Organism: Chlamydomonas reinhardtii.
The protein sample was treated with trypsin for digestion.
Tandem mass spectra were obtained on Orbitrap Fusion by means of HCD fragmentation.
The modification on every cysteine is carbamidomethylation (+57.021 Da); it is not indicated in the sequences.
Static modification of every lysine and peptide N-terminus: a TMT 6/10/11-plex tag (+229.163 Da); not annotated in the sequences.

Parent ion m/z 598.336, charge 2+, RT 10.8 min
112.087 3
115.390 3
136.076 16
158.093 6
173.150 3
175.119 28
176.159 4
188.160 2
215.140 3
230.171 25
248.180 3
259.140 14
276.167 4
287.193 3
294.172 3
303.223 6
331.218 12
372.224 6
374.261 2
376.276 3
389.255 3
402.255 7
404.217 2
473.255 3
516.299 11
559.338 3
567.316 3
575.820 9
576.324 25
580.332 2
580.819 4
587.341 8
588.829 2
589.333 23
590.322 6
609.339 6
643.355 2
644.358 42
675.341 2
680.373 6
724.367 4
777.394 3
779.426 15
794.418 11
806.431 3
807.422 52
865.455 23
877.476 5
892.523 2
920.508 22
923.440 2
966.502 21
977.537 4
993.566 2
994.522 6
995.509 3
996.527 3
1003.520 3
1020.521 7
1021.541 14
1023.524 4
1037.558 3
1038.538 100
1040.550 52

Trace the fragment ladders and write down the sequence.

The precursor sits at m/z 598.336 with charge 2+, so the neutral mass is 1194.657 Da.

y ions: C-terminus first, starting mass water plus a proton (19.018):
y1 175.119: +156.101 = R
y2 276.167: +101.048 = T
y3 389.255: +113.088 = L/I
y5 609.339: +220.084 = perhaps G + Y (order unknown)
y6 680.373: +71.034 = A
y7 794.418: +114.045 = N
y8 865.455: +71.037 = A
Remainder from the last y ion to MH+: 330.21 = T with the terminal +229.16

b series, N-terminal residue first, counted from a proton (1.007):
b1 331.218: +330.211 = T with the terminal +229.16
b2 402.255: +71.037 = A
b3 516.299: +114.044 = N
b4 587.341: +71.042 = A
b5 644.358: +57.017 = G
b6 807.422: +163.064 = Y
b7 920.508: +113.086 = L/I
Beyond the last b ion, up to the whole peptide (MH+, less water): 257.15 = perhaps R + T (order unknown)

The spectrum is assigned to TANAGYLTR, calculated mass 1194.656 Da. These steps cannot tell L from I.

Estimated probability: 99%
Fragment ions:
112.09 → imm(R-NH3)
136.08 → imm(Y)
158.09 → y(1)-NH3
175.12 → y(1)
215.14 → internal-LT
230.17 → intact tag
259.14 → y(2)-NH3
276.17 → y(2)
303.22 → a(1)
331.22 → b(1)
372.22 → y(3)-NH3
374.26 → a(2)
389.26 → y(3)
402.26 → b(2)
516.30 → b(3)
559.34 → a(4)
587.34 → b(4)
589.33 → prec-H2O++
609.34 → y(5)
644.36 → b(5)
680.37 → y(6)
777.39 → y(7)-NH3
779.43 → a(6)
794.42 → y(7)
807.42 → b(6)
865.46 → y(8)
920.51 → b(7)